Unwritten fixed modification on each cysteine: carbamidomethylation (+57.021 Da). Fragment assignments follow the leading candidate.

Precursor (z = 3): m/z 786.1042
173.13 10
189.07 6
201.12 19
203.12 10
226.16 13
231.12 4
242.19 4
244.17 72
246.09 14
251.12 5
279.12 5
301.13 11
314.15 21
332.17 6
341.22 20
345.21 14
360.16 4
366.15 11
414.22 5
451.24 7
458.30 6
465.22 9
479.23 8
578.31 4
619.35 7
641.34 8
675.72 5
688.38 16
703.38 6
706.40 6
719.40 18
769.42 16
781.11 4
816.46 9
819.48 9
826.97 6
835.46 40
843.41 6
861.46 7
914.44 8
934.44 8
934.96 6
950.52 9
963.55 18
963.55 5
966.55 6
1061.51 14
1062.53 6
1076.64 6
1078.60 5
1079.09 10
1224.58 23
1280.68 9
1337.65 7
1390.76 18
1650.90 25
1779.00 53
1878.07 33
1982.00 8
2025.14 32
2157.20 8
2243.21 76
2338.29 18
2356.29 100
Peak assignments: y2 +PK 244.17 | y3 +T 345.21 | y4 +I 458.30 | y6 +TE 688.38 | y7 +F 835.46 | y8 +K 963.55 | y9 +L 1076.64 | y12 +GQE 1390.76 | y13 2+ +F 769.42 | y14 +L 1650.90 | y15 +K 1779.00 | y16 +V 1878.07 | y17 +F 2025.14 | y18 2+ +M 1078.60 | y18 3+ 719.40 | y19 +S 2243.21 | b2 +IS 201.12 | b3 +M 332.17 | b4 +F 479.23 | b5 +V 578.31 | b6 +K 706.40 | b7 +L 819.48 | b8 +F 966.55 | b11 +GQE 1280.68 | y2-H2O 226.16 | b3-H2O 314.15 | a2 173.13 | a4 451.24 | precursor 2356.29 | int KL 242.19 | int MF-CO 251.12 | int MF 279.12 | int SMF 366.15 | int SMFV 465.22
First choice: ISMFVKLFGQELKFTEITPK
P(correct): 0.99
Modifications: none
Elemental formula: C112H178N24O29S
Error: -0.2 ppm
Backbone bonds with an ion: 15 of 19
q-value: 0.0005
Protein match: Vitellogenin (NEMVEDRAFT_v1g205229, A7S177)
Residues: 839-858
Species: Nematostella vectensis
Observed mass: 2355.291 Da
Order taken from the database: G9-E11, T15-E16, P19-K20

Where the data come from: The sample material stems from Nematostella vectensis. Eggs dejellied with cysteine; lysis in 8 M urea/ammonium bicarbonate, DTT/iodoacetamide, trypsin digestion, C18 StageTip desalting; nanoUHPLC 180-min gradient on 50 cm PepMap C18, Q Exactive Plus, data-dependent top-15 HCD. Digestion protease: trypsin. Fragment m/z values are singly charged equivalents where a charge could be assigned, and as recorded otherwise.